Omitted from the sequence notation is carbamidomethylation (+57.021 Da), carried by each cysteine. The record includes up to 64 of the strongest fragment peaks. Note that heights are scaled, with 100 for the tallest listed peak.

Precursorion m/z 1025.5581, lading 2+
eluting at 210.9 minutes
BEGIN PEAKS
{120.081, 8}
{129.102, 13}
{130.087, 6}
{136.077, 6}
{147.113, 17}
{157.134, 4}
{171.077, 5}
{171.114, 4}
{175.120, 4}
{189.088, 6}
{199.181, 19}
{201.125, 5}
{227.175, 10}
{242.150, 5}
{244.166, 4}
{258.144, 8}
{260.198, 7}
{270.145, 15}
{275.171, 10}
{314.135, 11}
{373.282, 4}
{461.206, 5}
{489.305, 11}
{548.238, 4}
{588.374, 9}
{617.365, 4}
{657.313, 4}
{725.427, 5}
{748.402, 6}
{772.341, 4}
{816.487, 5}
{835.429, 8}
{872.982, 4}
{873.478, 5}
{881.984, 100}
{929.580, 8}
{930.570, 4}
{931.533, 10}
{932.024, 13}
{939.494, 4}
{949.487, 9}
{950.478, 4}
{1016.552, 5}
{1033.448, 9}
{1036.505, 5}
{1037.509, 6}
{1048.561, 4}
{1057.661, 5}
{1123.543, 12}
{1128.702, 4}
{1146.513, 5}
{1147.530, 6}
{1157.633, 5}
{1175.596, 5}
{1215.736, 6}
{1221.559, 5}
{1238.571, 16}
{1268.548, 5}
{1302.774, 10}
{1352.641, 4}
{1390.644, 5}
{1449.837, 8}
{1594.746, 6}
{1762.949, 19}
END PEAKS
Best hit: STVPTDFSSAKIEVSQLLK
Match probability: 99%
Error: +1.1 ppm; Cleavages seen: 12 of 18; Taxon: Homo sapiens; Neutral mass: 2049.102 Da; Stretches of unproven order: S1-T2, P4-D6, K11-I12, E13-V14, S15-Q16
Peak assignments: 147.113 y1 +K, 260.198 y2 +L, 373.282 y3 +L, 588.374 y5 +SQ, 816.487 y7 +EV, 1057.661 y9 +KI, 1128.702 y10 +A, 1215.736 y11 +S, 1302.774 y12 +S, 1449.837 y13 +F, 725.427 y13^2, 1762.949 y16 +PTD, 881.984 y16^2, 189.088 b2 +ST, 129.102 y1-H2O, 130.087 y1-NH3, 872.982 y16-H2O^2, 873.478 y16-NH3^2, 171.077 b2-H2O, 270.145 b3-H2O, 1016.552 precursor-H2O^2, 199.181 internal-LL-CO, 201.125 internal-TV, 227.175 internal-LL, 242.150 internal-QL, 314.135 internal-PTD, 461.206 internal-PTDF, 548.238 internal-PTDFS, 120.081 Imm-F

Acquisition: Derived from Homo sapiens. The sample: strain: HCC1937; material: cells; extract: HLA class I bound peptides (immunoprecipitation); method: Q Exactive. Fragmentation = HCD.